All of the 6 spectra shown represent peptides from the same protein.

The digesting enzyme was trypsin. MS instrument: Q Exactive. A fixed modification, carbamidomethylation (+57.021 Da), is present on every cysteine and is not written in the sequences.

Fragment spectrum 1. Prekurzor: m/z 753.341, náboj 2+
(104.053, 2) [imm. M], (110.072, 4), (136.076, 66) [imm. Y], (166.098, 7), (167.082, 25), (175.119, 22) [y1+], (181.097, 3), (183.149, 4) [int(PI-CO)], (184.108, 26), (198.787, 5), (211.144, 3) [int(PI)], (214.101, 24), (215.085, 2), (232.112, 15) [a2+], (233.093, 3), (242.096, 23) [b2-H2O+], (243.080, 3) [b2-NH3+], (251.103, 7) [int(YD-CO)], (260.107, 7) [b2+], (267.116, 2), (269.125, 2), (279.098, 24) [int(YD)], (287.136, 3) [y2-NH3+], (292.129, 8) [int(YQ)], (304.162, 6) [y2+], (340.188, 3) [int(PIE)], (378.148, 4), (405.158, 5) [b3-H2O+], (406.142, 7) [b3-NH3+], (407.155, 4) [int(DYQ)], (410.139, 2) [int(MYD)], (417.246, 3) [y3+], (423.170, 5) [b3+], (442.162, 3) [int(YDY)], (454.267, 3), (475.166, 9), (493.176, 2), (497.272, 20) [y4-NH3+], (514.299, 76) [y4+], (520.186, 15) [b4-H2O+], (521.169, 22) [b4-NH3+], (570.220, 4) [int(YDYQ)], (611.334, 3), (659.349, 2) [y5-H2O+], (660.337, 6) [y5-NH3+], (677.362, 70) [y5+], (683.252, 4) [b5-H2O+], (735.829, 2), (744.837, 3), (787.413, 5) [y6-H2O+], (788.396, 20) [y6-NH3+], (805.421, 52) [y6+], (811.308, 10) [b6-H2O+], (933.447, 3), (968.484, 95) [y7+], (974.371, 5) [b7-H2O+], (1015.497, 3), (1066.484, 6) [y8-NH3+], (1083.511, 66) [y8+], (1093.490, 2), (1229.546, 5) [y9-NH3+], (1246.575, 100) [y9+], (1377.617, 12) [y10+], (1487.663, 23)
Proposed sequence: QMYDYQYPIER (confidence 99%)

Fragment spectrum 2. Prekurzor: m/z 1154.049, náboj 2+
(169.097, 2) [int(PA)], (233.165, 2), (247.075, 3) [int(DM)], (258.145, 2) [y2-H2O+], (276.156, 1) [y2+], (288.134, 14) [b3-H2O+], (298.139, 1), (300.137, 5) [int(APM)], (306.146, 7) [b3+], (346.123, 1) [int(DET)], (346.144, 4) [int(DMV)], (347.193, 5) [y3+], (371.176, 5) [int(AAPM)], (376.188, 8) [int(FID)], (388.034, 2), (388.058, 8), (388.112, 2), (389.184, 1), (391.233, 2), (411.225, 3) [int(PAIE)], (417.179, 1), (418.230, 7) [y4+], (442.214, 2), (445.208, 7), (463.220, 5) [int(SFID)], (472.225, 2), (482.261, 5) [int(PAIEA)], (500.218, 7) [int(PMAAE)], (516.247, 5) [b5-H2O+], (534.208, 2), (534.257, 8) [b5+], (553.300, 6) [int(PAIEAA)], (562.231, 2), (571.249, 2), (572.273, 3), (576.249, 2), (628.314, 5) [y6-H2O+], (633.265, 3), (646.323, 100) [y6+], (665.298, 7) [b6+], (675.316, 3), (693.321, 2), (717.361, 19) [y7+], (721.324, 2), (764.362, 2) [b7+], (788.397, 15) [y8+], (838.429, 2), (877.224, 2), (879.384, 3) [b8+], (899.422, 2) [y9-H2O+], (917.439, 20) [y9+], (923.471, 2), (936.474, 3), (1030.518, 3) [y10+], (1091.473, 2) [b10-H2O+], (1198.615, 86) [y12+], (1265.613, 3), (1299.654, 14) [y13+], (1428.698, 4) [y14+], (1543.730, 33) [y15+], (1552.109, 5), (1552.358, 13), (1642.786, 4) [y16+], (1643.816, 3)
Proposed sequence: ASFIDMVDETPAIEAAPMAAEK (confidence 99%)

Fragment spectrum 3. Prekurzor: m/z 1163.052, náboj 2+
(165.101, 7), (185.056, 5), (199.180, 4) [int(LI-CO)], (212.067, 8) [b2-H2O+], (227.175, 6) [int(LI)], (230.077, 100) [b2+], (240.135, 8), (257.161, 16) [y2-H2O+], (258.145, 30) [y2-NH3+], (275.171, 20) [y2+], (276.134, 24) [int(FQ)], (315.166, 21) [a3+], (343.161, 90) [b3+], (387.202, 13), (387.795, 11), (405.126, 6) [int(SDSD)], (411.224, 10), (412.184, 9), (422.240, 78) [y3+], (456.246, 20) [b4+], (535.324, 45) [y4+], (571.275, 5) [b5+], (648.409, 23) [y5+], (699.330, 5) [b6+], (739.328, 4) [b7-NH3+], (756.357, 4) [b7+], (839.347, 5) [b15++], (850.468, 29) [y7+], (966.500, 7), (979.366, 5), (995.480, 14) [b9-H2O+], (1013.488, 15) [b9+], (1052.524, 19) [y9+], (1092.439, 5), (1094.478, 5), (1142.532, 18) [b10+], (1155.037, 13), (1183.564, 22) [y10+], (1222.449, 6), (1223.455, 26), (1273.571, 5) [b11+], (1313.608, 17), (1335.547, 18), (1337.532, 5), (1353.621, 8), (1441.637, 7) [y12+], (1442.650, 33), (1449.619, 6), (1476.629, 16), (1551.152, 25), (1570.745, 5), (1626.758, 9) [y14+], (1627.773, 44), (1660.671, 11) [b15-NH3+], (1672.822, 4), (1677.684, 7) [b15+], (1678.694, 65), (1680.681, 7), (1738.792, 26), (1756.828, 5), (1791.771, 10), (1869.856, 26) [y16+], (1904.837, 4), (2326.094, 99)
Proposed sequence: DNLIDQGKEEMSDSDIIFQK (confidence 99%)

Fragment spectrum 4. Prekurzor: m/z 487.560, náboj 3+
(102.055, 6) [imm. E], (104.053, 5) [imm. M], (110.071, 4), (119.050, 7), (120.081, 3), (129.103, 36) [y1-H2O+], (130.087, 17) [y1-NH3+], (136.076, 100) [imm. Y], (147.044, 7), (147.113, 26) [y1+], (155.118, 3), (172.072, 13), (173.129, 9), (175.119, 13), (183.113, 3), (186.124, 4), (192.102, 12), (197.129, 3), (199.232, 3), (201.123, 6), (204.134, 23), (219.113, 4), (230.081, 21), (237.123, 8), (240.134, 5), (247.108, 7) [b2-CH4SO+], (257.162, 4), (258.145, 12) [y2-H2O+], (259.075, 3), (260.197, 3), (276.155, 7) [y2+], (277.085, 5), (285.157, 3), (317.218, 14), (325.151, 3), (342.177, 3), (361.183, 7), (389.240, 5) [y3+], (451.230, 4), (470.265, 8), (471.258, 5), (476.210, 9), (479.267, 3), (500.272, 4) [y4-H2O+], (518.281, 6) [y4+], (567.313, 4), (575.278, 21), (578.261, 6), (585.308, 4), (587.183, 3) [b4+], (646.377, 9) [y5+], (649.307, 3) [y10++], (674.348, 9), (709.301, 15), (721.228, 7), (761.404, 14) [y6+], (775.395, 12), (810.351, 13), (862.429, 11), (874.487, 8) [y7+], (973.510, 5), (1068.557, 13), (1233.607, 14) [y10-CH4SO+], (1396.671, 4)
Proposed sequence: YM[Oxidation]EM[Oxidation]IDKEIEK (confidence 99%)
Probable second peptide in the scan: LSTVVDADR (2+), giving y1+ 175.119, b2+ 201.123, y3+ 361.183, y4+ 476.210, y5+ 575.278, y6+ 674.348, y7+ 775.395, y8+ 862.429

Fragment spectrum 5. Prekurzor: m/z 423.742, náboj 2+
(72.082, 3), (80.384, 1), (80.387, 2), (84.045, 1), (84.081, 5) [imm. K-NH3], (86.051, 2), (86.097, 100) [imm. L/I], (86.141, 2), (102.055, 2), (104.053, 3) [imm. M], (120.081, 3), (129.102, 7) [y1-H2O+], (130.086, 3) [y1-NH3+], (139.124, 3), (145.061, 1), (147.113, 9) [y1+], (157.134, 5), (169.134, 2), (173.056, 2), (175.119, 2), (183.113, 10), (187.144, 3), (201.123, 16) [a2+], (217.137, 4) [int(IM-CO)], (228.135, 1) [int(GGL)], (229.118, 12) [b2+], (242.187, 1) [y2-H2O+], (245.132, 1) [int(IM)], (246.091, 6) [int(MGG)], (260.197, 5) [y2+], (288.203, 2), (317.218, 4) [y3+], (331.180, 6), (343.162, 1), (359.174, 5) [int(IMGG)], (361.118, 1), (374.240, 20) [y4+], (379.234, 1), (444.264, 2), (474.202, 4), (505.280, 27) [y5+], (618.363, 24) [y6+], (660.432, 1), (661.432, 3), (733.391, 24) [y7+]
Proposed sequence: LDIMGGLK (confidence 99%)

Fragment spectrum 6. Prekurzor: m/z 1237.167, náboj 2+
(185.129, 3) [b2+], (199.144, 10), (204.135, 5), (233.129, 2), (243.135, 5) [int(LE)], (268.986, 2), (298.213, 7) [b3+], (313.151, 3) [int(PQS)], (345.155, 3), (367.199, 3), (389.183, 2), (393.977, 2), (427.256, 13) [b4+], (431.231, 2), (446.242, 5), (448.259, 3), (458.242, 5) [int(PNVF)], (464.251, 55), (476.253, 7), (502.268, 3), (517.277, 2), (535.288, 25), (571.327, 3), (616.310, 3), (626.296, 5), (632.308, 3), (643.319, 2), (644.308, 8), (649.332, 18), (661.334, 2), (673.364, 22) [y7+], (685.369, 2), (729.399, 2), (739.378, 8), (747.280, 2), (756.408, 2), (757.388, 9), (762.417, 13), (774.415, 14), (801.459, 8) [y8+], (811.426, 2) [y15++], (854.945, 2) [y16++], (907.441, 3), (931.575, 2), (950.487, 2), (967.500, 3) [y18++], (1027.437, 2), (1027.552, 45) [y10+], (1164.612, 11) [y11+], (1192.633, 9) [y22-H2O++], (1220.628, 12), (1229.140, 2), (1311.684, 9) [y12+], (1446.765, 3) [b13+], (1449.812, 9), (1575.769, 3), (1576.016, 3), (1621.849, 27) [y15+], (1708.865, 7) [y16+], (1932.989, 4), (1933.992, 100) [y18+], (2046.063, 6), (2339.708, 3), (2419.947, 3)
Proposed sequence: AILELPQSPNVFHPEKPSAVGSR (confidence 99%)

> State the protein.
Cytoplasmic filament protein A (cfpA, Q9RR47, Treponema phagedenis).

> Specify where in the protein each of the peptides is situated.
AILELPQSPNVFHPEKPSAVGSR (2-24), LDIMGGLK (65-72), YMEMIDKEIEK (240-250), DNLIDQGKEEMSDSDIIFQK (253-272), QMYDYQYPIER (510-520), ASFIDMVDETPAIEAAPMAAEK (625-646).

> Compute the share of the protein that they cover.
Coverage: 95 of 679 residues, 14%.